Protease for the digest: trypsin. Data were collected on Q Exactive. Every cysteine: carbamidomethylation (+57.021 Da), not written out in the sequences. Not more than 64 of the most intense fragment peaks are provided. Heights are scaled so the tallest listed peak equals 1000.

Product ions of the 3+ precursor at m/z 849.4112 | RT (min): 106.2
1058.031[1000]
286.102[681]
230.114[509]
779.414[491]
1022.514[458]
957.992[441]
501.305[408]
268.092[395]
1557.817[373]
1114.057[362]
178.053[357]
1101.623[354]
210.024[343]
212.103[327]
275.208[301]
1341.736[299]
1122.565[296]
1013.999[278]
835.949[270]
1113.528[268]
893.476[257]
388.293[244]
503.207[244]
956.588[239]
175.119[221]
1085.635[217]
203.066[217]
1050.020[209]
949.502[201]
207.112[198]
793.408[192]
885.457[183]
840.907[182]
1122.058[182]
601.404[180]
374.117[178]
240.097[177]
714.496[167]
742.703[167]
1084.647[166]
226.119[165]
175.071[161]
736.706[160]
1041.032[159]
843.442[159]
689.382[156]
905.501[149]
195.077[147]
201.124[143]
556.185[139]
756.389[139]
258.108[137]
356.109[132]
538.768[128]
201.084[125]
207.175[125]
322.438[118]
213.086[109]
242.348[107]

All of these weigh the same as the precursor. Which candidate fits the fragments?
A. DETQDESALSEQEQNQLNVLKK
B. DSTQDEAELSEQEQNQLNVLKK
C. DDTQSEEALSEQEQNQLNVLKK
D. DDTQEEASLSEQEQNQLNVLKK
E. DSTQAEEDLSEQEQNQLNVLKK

E = DSTQAEEDLSEQEQNQLNVLKK. Match counts for b and y ions: 10 for A, 13 for B, 10 for C, 10 for D and 16 for E.

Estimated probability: 99%
Fragment ions:
275.208	y2
388.293	y3
601.404	y5
956.588	y8
1084.647	y9
1341.736	y11
1557.817	y13
779.414	y13^2
835.949	y14^2
893.476	y15^2
957.992	y16^2
1022.514	y17^2
1058.031	y18^2
1122.058	y19^2
203.066	b2
503.207	b5
1013.999	y17-NH3^2
286.102	b3-H2O
175.071	a2
201.124	internal LS
212.103	internal TQ-H2O
230.114	internal TQ
240.097	internal EQ-H2O
258.108	internal EQ
356.109	internal EED-H2O
374.117	internal EED
1122.565	y19^2+i